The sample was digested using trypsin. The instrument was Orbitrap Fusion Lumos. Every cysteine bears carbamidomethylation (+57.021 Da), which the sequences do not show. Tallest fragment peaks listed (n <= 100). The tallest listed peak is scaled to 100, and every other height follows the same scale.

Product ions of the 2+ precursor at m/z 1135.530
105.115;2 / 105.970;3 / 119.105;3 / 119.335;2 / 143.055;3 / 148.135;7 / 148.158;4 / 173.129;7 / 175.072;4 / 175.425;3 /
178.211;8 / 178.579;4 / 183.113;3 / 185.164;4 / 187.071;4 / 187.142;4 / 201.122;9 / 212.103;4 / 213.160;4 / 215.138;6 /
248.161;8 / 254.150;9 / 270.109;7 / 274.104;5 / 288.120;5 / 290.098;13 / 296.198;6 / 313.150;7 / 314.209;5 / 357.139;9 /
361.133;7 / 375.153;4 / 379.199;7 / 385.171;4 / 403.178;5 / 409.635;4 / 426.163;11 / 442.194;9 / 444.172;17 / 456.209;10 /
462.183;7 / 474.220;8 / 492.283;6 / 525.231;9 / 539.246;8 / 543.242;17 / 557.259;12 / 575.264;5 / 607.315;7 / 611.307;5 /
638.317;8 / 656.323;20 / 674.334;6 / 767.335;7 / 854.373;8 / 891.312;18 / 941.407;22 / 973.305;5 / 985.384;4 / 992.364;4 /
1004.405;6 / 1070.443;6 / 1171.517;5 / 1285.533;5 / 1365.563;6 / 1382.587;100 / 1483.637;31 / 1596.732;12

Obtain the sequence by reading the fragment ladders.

Since the precursor at m/z 1135.530 has charge 2+, its neutral mass is 2269.045 Da.

y series, C-terminal end first, starting from the mass of water plus a proton (19.018):
y2 248.161: +229.143 = maybe K + T; order not shown
y3 379.199: +131.038 = M
y4 492.283: +113.084 = L/I
y5 607.315: +115.032 = D
y6 767.335: +160.020 = C(+57.02)
y7 854.373: +87.038 = S
y8 941.407: +87.034 = S
y9 1070.443: +129.036 = E
y11 1285.533: +215.090 = maybe N + T, or Q + S; order not shown
y12 1382.587: +97.054 = P
y13 1483.637: +101.050 = T
y14 1596.732: +113.095 = L/I
Delta mass, final y ion to intact peptide (MH+): 673.32 = a stretch that the mass alone does not identify

The b series is read from the N-terminus and starts from a proton (1.007):
b2 201.122: +200.115 = maybe L/I + S, or T + V; order not shown
b4 403.178: +202.056 = maybe D + S; order not shown
b5 474.220: +71.042 = A
b6 575.264: +101.044 = T
b7 674.334: +99.070 = V

So far the sequence reads {200.115}{202.056}ATVLTP{215.090}ESSCDLM{229.143}, with masses in place of the unread parts. Any L could be I.

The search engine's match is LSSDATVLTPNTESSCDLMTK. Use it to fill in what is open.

LS weighs 200.116, for the gap of 200.115.
SD weighs 202.059, for the gap of 202.056.
NT weighs 215.091, for the gap of 215.090.
TK weighs 229.143, for the gap of 229.143.
Total: 2269.045 Da calculated, 2269.045 Da from the precursor.

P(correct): 99%
Fragment assignments:
y12: 1382.59
y13: 1483.64
y8: 941.41
b7-H2O: 656.32
SSD internal: 290.10
y14: 1596.73
b6-H2O: 557.26
b5-H2O: 456.21
b2: 201.12
PNTE internal: 442.19
y2: 248.16
y7: 854.37
b5: 474.22
a2: 173.13
SSDA internal: 361.13
TPN internal: 313.15
y6: 767.34
y3: 379.20
DAT-H2O internal: 270.11
y5: 607.32
TVL-H2O internal: 296.20
y9: 1070.44
y4: 492.28
LT internal: 215.14
b7: 674.33
y12-NH3: 1365.56
SDA internal: 274.10
b4: 403.18
DAT internal: 288.12
b6: 575.26
TVL internal: 314.21
y11: 1285.53
y10: 1171.52
b4-H2O: 385.17
PN internal: 212.10
SS internal: 175.07
LT-CO internal: 187.14
VL internal: 213.16
VL-CO internal: 185.16
DA internal: 187.07
SDAT internal: 375.15
b2-H2O: 183.11